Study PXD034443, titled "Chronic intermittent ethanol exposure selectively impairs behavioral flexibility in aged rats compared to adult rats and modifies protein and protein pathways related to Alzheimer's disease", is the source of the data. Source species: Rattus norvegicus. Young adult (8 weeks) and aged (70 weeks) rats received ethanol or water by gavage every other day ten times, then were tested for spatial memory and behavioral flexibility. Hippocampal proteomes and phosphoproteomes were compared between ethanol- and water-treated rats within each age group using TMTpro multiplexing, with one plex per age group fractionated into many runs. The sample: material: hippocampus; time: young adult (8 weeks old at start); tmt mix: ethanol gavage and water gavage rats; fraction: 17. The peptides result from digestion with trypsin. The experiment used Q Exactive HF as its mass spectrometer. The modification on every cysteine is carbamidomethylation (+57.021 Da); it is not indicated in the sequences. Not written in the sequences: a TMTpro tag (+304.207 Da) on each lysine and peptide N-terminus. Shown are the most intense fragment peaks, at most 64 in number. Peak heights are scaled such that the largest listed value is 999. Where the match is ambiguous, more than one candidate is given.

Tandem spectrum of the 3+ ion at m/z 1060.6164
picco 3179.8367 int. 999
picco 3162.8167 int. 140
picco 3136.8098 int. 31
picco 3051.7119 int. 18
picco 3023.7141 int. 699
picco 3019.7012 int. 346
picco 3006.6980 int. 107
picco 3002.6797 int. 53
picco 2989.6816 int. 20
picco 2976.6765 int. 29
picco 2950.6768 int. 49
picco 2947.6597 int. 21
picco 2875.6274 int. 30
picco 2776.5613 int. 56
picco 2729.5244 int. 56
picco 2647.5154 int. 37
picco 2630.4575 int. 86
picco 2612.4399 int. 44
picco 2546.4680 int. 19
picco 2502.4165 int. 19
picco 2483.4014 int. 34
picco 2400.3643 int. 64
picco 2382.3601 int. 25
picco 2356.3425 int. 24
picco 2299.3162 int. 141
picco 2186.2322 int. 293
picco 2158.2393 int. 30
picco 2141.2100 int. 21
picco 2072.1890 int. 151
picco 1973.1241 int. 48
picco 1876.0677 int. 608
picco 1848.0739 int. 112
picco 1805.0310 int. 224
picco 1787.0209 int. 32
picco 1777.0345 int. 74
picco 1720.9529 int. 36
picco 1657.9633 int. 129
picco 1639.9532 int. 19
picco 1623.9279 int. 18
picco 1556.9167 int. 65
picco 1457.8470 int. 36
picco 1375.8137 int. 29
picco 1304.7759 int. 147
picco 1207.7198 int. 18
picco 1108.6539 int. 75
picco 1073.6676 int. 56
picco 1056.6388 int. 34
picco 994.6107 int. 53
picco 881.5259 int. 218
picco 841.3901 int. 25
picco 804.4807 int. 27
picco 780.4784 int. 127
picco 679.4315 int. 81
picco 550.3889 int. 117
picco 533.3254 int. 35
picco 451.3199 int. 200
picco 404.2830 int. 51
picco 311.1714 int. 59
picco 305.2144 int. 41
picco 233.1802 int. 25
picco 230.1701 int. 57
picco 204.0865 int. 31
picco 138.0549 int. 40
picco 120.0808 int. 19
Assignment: VETGILRPGMVVTFAPVNITTEVK 99%
Molecular formula: C132[13C]14H245N31[15N]4O40S
Calculated monoisotopic mass: 3178.8285 Da
Explained intensity: 72%
Bonds covered: 18 of 23
Observed mass: 3178.827 Da
Residues whose order the peaks leave open: G4-I5, L6-R7, P8-V11
Identified fragments:
picco 3179.8367 int. 999 precursor
picco 3162.8167 int. 140 ?
picco 3136.8098 int. 31 ?
picco 3051.7119 int. 18 ?
picco 3023.7141 int. 699 ?
picco 3019.7012 int. 346 ?
picco 3006.6980 int. 107 ?
picco 3002.6797 int. 53 ?
picco 2989.6816 int. 20 ?
picco 2976.6765 int. 29 ?
picco 2950.6768 int. 49 ?
picco 2947.6597 int. 21 ?
picco 2875.6274 int. 30 ?
picco 2776.5613 int. 56 y23
picco 2729.5244 int. 56 b23
picco 2647.5154 int. 37 y22
picco 2630.4575 int. 86 b22
picco 2612.4399 int. 44 b22-H2O
picco 2546.4680 int. 19 y21
picco 2502.4165 int. 19 ?
picco 2483.4014 int. 34 b21-H2O
picco 2400.3643 int. 64 b20
picco 2382.3601 int. 25 b20-H2O
picco 2356.3425 int. 24 ?
picco 2299.3162 int. 141 b19
picco 2186.2322 int. 293 b18
picco 2158.2393 int. 30 a18
picco 2141.2100 int. 21 ?
picco 2072.1890 int. 151 b17
picco 1973.1241 int. 48 b16
picco 1876.0677 int. 608 b15
picco 1848.0739 int. 112 a15
picco 1805.0310 int. 224 b14
picco 1787.0209 int. 32 b14-H2O
picco 1777.0345 int. 74 a14
picco 1720.9529 int. 36 ?
picco 1657.9633 int. 129 b13
picco 1639.9532 int. 19 b13-H2O
picco 1623.9279 int. 18 y12
picco 1556.9167 int. 65 b12
picco 1457.8470 int. 36 b11
picco 1375.8137 int. 29 y10
picco 1304.7759 int. 147 y9
picco 1207.7198 int. 18 y8
picco 1108.6539 int. 75 y7
picco 1073.6676 int. 56 b7
picco 1056.6388 int. 34 b7-NH3
picco 994.6107 int. 53 y6
picco 881.5259 int. 218 y5
picco 841.3901 int. 25 ?
picco 804.4807 int. 27 b5
picco 780.4784 int. 127 y4
picco 679.4315 int. 81 y3
picco 550.3889 int. 117 y2
picco 533.3254 int. 35 b2
picco 451.3199 int. 200 y1
picco 404.2830 int. 51 b1
picco 311.1714 int. 59 int PVN
picco 305.2144 int. 41 whole tag
picco 233.1802 int. 25 ?
picco 230.1701 int. 57 ?
picco 204.0865 int. 31 ?
picco 138.0549 int. 40 ?
picco 120.0808 int. 19 F immonium